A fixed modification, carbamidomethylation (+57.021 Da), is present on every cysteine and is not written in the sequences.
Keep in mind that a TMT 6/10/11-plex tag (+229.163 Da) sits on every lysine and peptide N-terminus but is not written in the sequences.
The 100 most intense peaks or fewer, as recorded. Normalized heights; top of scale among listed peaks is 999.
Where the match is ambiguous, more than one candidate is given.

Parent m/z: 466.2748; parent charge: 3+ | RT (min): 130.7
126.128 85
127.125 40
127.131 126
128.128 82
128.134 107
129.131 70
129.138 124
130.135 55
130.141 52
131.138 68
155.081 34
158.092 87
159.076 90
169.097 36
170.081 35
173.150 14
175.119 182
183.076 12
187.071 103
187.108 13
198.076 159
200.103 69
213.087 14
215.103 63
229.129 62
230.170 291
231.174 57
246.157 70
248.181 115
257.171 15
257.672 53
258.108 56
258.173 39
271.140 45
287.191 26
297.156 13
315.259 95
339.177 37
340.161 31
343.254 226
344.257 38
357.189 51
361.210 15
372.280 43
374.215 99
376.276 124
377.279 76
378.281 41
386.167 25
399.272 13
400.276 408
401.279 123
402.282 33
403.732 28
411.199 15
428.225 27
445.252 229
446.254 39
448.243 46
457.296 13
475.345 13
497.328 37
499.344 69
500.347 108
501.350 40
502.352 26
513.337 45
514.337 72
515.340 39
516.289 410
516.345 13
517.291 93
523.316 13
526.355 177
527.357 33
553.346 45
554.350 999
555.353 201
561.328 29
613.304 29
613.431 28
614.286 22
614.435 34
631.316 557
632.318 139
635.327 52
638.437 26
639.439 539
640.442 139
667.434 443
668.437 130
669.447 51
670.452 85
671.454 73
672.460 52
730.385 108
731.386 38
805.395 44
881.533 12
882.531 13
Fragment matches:
y1 +R: 175.12
y2 +A: 246.16
y3 +Q: 374.22
y4 +A: 445.25
y5 +A: 516.29
y6 +D: 631.32
y7 +V: 730.39
b1 +L: 343.25
b2 +G: 400.28
b3 +P: 497.33
b4 +G: 554.35
b5 +L: 667.43
b7 +VD: 881.53
y1-NH3: 158.09
y2-NH3: 229.13
y3-NH3: 357.19
y4-NH3: 428.23
y6-H2O: 613.30
y6-NH3: 614.29
a1: 315.26
a2: 372.28
a4: 526.36
a5: 639.44
int. GP: 155.08
int. DA-CO: 159.08
int. DA: 187.07
int. VD-CO: 187.11
int. AQ: 200.10
int. VD: 215.10
int. DAA: 258.11
int. AAQ: 271.14
int. DAAQ: 386.17
intact tag: 230.17
reporter ion: 126.13
reporter ion: 127.13
reporter ion: 127.13
reporter ion: 128.13
reporter ion: 128.13
reporter ion: 129.13
reporter ion: 129.14
reporter ion: 130.14
reporter ion: 130.14
reporter ion: 131.14
intact tag 13C: 231.17
b1 13C: 344.26
b2 13C: 401.28
b2 13C2: 402.28
y4 13C: 446.25
y5 13C: 517.29
a4 13C: 527.36
b4 13C: 555.35
y6 13C: 632.32
a5 13C: 640.44
b5 13C: 668.44
y7 13C: 731.39
b7 13C: 882.53
Candidates: {"LGPGLVDAAQAR": 0.99}
Molecular formula: C58[13C]4H106N17[15N]O18
Calculated mass: 1395.8037 Da
Error: -0.8 ppm
Explained intensity: 80%
Bond coverage: 11 of 11
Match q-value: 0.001
Order not shown by the fragments: none

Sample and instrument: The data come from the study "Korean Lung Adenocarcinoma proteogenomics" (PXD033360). The sample material stems from Homo sapiens. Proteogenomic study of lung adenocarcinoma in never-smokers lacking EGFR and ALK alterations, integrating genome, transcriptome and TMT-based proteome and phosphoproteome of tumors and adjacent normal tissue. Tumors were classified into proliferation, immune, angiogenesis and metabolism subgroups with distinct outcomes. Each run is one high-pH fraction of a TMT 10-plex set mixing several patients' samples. Conditions of this sample: material: lung tissue; clinical group: never-smoker lung adenocarcinoma without EGFR or ALK alteration; extract: tryptic peptides, high-pH reversed-phase fraction, global proteome; fraction: 4. Enzyme: trypsin. Instrument and fragmentation method: Q Exactive, HCD.